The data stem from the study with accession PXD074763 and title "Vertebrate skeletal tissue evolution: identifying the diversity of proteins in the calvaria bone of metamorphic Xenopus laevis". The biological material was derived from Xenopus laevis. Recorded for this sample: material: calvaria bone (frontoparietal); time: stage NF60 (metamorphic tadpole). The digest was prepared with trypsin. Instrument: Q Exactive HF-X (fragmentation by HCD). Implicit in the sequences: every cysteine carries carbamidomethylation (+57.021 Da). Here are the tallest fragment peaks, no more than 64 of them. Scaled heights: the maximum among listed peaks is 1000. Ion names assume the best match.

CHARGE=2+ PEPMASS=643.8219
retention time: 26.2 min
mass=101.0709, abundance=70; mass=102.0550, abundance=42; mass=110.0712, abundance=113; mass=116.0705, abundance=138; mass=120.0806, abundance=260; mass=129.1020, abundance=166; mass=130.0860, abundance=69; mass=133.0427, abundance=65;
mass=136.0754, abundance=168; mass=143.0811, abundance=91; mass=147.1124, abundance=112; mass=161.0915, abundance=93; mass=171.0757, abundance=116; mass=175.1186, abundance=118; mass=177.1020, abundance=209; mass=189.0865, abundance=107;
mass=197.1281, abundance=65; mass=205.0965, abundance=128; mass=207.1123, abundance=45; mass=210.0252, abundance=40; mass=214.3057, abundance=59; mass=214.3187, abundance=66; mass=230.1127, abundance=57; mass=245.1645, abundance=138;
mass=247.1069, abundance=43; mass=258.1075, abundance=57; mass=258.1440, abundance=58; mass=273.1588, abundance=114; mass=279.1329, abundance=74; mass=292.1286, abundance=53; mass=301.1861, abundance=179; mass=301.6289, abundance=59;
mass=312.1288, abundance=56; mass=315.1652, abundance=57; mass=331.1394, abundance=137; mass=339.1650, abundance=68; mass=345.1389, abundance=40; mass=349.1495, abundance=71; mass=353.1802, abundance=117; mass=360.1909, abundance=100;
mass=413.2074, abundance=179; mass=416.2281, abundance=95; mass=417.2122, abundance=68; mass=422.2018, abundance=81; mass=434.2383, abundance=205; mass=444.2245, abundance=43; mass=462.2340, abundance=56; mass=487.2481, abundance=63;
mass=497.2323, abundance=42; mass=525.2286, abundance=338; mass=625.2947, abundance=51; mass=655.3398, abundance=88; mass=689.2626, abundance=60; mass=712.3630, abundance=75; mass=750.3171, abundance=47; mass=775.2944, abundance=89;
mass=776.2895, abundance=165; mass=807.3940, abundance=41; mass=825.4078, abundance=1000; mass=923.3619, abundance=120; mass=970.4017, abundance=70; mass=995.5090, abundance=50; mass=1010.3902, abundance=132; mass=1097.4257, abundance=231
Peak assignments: 147.1124 y1 +K, 301.1861 y3 +PG, 487.2481 y5 +GE, 655.3398 y7 +PA, 712.3630 y8 +G, 825.4078 y9 +P(ox), 413.2074 y9^2+, 995.5090 y11 +GL, 205.0965 b2 +GF, 292.1286 b3 +S, 349.1495 b4 +G, 462.2340 b5 +L, 129.1020 y1-H2O, 130.0860 y1-NH3, 807.3940 y9-H2O, 331.1394 b4-H2O, 444.2245 b5-H2O, 177.1020 a2, 434.2383 a5, 258.1075 int. AGE, 258.1440 int. SGL, 339.1650 int. P(ox)GPA, 525.2286 int. P(ox)GPAGE, 102.0550 imm(E), 120.0806 imm(F)
Candidate sequences:
1. GFSGLP(ox)GPAGEPGK (confidence 0.90)
Modifications: oxidation on P6 | Molecular formula: C57H87N15O19 | Theoretical neutral mass: 1285.6303 Da | Mass error: -0.8 ppm | Matched intensity: 52% | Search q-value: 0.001 | Residues the ladder does not order: G1-F2, P8-A9, G10-E11, P12-G13